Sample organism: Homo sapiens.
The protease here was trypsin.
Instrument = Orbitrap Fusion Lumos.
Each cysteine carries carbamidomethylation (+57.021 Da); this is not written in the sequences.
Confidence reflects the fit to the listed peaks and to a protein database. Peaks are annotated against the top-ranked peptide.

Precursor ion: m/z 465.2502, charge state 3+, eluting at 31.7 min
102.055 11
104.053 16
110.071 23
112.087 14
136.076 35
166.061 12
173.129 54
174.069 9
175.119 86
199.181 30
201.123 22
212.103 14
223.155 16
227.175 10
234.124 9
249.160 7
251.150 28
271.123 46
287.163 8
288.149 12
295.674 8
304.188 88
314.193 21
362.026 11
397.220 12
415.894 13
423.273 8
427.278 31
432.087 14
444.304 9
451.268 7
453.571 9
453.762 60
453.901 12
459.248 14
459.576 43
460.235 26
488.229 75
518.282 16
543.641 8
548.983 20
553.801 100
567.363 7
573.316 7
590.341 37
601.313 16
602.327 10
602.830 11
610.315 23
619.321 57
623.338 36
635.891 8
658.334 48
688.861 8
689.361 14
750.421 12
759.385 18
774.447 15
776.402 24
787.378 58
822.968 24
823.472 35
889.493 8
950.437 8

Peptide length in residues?
Number of residues: 11.

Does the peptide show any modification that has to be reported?
No.

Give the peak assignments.
* 102.055 = E immonium
* 104.053 = M immonium
* 112.087 = R-NH3 immonium
* 136.076 = Y immonium
* 175.119 = y1
* 271.123 = b2-NH3
* 288.149 = b2
* 295.674 = y4-NH3 2+
* 304.188 = y4 2+
* 314.193 = y2-NH3
* 397.220 = y6 2+
* 427.278 = y3-NH3
* 444.304 = y3
* 453.762 = y7 2+
* 459.248 = precursor-H2O 3+
* 459.576 = precursor-NH3 3+
* 460.235 = a4
* 488.229 = b4
* 518.282 = y8 2+
* 553.801 = y9 2+
* 573.316 = a5
* 590.341 = y4-NH3
* 601.313 = b5
* 610.315 = b10 2+
* 623.338 = y10-NH3 2+
* 658.334 = b6
* 759.385 = a7
* 776.402 = y6-NH3
* 787.378 = b7
* 889.493 = y7-NH3
* 950.437 = b8

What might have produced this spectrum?
MRAELGEYIRR
Conf.: high, 99%

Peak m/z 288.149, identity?
m/z 288.149 represents b2, namely the first 2 residues (MR), charge 1+.